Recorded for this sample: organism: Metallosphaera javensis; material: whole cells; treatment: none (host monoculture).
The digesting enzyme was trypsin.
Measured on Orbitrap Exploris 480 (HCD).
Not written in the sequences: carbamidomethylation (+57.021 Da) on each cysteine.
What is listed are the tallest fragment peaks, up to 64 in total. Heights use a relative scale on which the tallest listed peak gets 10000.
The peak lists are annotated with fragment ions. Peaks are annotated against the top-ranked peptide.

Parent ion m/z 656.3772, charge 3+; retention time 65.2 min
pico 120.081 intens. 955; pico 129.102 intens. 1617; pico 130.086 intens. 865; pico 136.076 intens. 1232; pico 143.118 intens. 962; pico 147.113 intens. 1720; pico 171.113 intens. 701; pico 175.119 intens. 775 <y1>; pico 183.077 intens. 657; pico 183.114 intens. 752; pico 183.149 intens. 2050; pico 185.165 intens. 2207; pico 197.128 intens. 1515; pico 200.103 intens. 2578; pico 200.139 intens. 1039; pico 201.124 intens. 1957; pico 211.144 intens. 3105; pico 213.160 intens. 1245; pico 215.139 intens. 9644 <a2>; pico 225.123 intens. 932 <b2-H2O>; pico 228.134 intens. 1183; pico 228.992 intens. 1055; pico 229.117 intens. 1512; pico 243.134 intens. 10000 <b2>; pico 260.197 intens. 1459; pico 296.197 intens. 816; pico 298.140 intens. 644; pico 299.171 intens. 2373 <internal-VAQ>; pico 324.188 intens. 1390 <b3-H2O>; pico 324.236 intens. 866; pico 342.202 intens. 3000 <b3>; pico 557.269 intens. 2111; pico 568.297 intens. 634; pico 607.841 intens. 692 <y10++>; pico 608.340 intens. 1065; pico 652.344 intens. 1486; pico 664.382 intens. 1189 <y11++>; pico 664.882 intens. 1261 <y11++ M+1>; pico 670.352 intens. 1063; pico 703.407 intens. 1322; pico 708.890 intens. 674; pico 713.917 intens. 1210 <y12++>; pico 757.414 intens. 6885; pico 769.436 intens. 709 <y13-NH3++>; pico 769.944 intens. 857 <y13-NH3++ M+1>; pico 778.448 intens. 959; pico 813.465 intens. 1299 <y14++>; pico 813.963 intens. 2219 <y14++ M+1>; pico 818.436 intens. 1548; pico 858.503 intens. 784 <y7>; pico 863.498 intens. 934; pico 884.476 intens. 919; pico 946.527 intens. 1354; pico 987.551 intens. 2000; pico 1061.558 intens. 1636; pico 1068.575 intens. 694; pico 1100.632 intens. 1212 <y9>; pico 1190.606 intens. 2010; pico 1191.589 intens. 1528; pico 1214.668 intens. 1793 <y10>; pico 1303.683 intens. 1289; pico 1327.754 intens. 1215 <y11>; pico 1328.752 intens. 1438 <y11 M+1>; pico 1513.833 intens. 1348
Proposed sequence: ELVAQVLNVE[+14.0157]VDKVEIR
Confidence: tentative
Runners-up: none
Observed mass: 1966.110 Da